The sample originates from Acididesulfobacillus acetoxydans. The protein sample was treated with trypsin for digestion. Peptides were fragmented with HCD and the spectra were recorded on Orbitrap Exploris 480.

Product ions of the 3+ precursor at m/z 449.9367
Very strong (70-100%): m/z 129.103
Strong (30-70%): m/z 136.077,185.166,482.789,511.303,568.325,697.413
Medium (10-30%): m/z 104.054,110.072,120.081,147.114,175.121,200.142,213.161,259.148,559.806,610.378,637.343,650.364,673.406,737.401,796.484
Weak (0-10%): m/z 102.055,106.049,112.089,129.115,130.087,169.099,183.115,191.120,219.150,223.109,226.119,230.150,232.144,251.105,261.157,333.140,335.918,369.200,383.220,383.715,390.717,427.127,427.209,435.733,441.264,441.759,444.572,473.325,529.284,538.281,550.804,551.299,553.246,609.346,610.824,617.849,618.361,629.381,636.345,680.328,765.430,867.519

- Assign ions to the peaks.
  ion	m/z
y1 +R	175.121
y2 +G	232.144
y4 +KI	473.325
y5 +H	610.378
y6 +S	697.413
y7 +V	796.484
y8 +A	867.519
y9²⁺ +P	482.789
y10²⁺ +G	511.303
y11²⁺ +N	568.325
y12²⁺ +V	617.849
b2 +LV	213.161
y11-NH3²⁺	559.806
y12-NH3²⁺	609.346
a2	185.166
int. GPA	226.119
imm. H	110.072
imm. R-NH3	112.089
imm. R	129.115

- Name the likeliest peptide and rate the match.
  1. LVNGPAVSHKIGR (prob. 99%)

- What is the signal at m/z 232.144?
  m/z 232.144 is labelled y2, which refers to the last 2 residues (GR), charge 1+.